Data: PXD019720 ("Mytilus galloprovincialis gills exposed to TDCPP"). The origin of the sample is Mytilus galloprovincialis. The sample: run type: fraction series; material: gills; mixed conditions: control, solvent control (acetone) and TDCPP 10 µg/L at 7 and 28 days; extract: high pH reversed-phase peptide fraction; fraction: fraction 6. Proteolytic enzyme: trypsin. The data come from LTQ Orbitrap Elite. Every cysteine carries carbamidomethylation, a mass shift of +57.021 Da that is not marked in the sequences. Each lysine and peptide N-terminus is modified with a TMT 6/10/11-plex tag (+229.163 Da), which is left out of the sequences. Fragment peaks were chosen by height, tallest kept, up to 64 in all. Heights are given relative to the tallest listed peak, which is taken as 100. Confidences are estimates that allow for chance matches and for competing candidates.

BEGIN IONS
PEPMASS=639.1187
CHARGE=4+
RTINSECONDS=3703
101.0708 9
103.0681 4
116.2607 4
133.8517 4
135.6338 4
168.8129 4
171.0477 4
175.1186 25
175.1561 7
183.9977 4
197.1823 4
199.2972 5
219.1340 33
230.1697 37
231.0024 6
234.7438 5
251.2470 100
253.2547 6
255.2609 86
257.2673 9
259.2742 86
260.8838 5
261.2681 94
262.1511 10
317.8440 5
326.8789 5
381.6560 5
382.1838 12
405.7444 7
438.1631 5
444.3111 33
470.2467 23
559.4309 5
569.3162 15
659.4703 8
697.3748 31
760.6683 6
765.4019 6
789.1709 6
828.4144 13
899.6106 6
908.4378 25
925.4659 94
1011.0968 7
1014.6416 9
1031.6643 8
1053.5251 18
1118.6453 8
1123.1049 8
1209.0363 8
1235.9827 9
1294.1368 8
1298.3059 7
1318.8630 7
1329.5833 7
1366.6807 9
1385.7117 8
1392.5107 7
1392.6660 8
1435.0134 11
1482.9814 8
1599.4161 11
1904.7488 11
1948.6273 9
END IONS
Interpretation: KAIQDKEQPMQVAHSR (prob. 99%)
Elemental formula: C102[13C]12H192N29[15N]3O31S
Error: -0.3 ppm
Share of listed intensity explained: 32%
Taxon: Mytilus galloprovincialis
Fragment assignments:
y(1) +R 175.12
y(2) +S 262.15
y(4) +AH 470.25
y(5) +V 569.32
y(6) +Q 697.37
y(7) +M 828.41
y(8) +P 925.47
y(9) +Q 1053.53
b(4) 899.61
b(5) +D 1014.64
y(3)-NH3 382.18
y(8)-NH3 908.44
a(1) 559.43
Imm-Q 101.07
cleaved tag 230.17